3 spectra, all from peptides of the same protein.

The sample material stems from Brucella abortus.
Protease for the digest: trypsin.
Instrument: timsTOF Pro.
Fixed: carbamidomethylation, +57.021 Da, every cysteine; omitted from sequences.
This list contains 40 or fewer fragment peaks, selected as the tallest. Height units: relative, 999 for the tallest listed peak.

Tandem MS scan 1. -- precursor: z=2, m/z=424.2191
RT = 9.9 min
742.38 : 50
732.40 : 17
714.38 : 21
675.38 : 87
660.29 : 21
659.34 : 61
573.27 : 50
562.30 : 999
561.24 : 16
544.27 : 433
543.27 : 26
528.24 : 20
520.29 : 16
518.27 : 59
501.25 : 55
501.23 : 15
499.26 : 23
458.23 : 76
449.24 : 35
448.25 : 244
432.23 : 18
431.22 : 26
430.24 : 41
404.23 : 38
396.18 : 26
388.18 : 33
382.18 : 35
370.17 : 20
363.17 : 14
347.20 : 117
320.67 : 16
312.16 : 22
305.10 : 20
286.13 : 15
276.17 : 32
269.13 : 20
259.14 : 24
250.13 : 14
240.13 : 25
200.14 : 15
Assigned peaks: y5 = 562.30, y4 = 448.25, y3 = 347.20, y6 = 675.38, y4-H2O = 430.24, int. NTAT = 388.18, y2 = 276.17, y4-NH3 = 431.22, y2-NH3 = 259.14, y7 = 732.40, b5 = 501.23
Call: DGINTATR (prob. 0.99)

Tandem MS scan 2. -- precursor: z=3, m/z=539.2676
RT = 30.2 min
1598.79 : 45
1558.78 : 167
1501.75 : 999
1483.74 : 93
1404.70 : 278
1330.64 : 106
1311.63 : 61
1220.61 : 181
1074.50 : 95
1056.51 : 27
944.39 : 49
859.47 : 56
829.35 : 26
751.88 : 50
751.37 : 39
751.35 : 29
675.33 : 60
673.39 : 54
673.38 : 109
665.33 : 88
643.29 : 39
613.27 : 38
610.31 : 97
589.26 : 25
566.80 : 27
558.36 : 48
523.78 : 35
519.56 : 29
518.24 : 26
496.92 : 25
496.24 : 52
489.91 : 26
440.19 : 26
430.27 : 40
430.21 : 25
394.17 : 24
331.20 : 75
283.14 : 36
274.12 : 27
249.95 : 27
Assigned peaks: y13 = 1501.75, y12 = 1404.70, y14 = 1558.78, y11-NH3 = 1330.64, y10^2 = 610.31, y13-H2O = 1483.74, y11-H2O^2 = 665.33, y3 = 331.20, y7 = 859.47, y6 = 673.39, y13^2+i = 751.88, y5 = 558.36, y4 = 430.27, b12^2 = 643.29, y13^2 = 751.37, int. PGQ = 283.14, y9^2 = 566.80
Call: GGPGQSSWWDKVPSK (prob. 0.99)

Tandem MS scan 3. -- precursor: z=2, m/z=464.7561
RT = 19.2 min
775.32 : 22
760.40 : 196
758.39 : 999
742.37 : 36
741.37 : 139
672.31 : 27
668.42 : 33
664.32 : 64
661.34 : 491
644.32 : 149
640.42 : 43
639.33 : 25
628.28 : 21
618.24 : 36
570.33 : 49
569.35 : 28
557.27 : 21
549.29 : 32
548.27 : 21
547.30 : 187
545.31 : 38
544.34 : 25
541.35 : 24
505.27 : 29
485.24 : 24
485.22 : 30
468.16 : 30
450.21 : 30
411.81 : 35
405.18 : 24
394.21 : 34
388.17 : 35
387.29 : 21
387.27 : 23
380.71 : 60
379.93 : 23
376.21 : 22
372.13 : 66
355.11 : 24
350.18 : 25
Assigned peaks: y6 = 758.39, y5 = 661.34, y4 = 547.30, y5-NH3 = 644.32, y6-NH3 = 741.37, int. PNCI = 485.22, y3 = 387.27
Call: AVPNCIVR (prob. 0.99)

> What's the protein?
2,3,4,5-tetrahydropyridine-2,6-dicarboxylate N-succinyltransferase (dapD, Q576T5).

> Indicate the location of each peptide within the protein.
DGINTATR (21-28), GGPGQSSWWDKVPSK (82-96), AVPNCIVR (112-119).

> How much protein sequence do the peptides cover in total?
Residue count: 31 covered of 284 total (11%).